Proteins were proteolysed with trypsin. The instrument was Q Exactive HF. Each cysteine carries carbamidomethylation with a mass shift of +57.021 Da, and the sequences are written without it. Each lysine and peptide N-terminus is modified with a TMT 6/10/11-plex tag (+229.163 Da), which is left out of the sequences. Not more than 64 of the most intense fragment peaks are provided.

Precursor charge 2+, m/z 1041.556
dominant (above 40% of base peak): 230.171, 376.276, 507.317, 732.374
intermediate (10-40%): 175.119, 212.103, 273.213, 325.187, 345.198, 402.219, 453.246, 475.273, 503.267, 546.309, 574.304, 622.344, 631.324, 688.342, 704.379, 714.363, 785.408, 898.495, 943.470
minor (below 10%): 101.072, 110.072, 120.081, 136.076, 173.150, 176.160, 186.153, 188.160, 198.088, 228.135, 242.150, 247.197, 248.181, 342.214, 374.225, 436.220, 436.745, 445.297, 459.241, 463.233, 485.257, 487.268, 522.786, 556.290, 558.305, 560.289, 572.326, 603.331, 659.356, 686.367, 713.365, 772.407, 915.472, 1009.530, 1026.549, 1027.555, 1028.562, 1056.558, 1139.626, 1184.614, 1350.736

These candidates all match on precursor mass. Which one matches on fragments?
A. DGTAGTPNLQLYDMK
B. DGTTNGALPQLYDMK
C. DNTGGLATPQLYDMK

A. b and y ions matched: 17 for A, 11 for B and 11 for C.

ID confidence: 99%
Fragment matches: 376.276 (y1 +K); 507.317 (y2 +M); 622.344 (y3 +D); 785.408 (y4 +Y); 898.495 (y5 +L); 1026.549 (y6 +Q); 1139.626 (y7 +L); 1350.736 (y9 +PN); 345.198 (b1 +D); 402.219 (b2 +G); 503.267 (b3 +T); 574.304 (b4 +A); 631.324 (b5 +G); 732.374 (b6 +T); 943.470 (b8 +PN); 1056.558 (b9 +L); 1184.614 (b10 +Q); 1009.530 (y6-NH3); 485.257 (b3-H2O); 556.290 (b4-H2O); 714.363 (b6-H2O); 374.225 (a2); 475.273 (a3); 546.309 (a4); 603.331 (a5); 704.379 (a6); 915.472 (a8); 1028.562 (a9); 212.103 (internal-PN); 228.135 (internal-NL); 242.150 (internal-LQ); 325.187 (internal-PNL); 453.246 (internal-PNLQ); 101.072 (immonium Q); 136.076 (immonium Y); 230.171 (intact tag); 1027.555 (y6 13C)